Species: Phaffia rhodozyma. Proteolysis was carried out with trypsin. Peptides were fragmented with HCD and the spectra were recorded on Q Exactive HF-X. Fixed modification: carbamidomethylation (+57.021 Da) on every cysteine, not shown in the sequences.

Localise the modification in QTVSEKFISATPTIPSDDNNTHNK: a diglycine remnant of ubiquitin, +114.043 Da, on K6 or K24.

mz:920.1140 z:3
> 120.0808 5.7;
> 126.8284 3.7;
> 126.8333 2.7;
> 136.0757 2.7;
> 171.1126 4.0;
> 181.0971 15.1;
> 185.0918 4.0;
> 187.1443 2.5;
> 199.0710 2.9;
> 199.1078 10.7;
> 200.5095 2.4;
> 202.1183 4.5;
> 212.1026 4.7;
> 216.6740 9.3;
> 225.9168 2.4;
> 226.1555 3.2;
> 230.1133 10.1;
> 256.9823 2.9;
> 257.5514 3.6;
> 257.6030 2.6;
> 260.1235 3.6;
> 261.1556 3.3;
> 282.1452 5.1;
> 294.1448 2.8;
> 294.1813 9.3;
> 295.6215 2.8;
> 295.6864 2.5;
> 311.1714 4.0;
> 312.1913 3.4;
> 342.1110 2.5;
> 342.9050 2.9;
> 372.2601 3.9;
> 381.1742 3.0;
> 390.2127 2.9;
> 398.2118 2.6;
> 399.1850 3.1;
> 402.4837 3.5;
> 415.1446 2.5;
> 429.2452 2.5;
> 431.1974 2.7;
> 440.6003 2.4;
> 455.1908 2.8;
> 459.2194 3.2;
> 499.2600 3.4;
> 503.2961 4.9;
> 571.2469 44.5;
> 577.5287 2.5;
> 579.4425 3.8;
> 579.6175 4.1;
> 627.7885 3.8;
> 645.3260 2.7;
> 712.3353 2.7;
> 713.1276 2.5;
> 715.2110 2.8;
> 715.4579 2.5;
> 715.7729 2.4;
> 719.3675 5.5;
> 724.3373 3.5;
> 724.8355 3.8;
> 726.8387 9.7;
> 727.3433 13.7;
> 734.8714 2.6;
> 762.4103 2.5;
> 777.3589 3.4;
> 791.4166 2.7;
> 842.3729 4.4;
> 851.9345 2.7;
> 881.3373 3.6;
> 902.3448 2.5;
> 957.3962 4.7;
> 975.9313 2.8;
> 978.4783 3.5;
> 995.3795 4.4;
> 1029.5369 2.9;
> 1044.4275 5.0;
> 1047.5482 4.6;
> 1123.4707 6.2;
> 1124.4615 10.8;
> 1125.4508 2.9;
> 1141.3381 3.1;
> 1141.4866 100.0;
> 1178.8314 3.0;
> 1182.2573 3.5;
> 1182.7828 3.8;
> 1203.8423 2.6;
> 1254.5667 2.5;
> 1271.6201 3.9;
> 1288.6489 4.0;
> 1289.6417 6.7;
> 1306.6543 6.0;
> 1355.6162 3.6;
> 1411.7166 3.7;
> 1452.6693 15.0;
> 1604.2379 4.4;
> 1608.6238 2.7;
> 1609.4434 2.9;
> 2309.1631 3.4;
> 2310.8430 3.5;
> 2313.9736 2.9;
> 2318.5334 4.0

K6 fits y10^2 at 571.2469, y10 at 1141.4866 and y13 at 1452.6693; the alternative, K24, fails to. site: K6 | peptide: QTVSEK(+114.04)FISATPTIPSDDNNTHNK.

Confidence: 0.99
Labelled peaks:
  1141.4866 y10
  571.2469 y10^2
  181.0971 internal-TP-H2O
  1452.6693 y13
  727.3433 y6
  1124.4615 y10-NH3
  199.1078 internal-TP
  230.1133 b2
  726.8387 y13^2
  294.1813 internal-PTI-H2O
  1289.6417 b11-NH3
  1123.4707 y10-H2O
  1306.6543 b11
  120.0808 immonium F
  1044.4275 y9
  503.2961 internal-K(+114.04)FI
  957.3962 y8
  212.1026 b2-H2O
  1047.5482 b8
  202.1183 a2
  842.3729 y7
  311.1714 b3-H2O
  171.1126 internal-TP-CO
  185.0918 internal-PS
  1288.6489 b11-H2O
  627.7885 y11^2
  1355.6162 y12
  260.1235 internal-SAT
  777.3589 y14^2
  312.1913 internal-PTI
  499.2600 y4
  261.1556 y2
  459.2194 b7-NH3^2
  399.1850 b4-NH3
  390.2127 internal-K(+114.04)F
  1029.5369 b8-H2O
  645.3260 b11-NH3^2
  398.2118 y3
  415.1446 internal-PSDD
  1254.5667 y11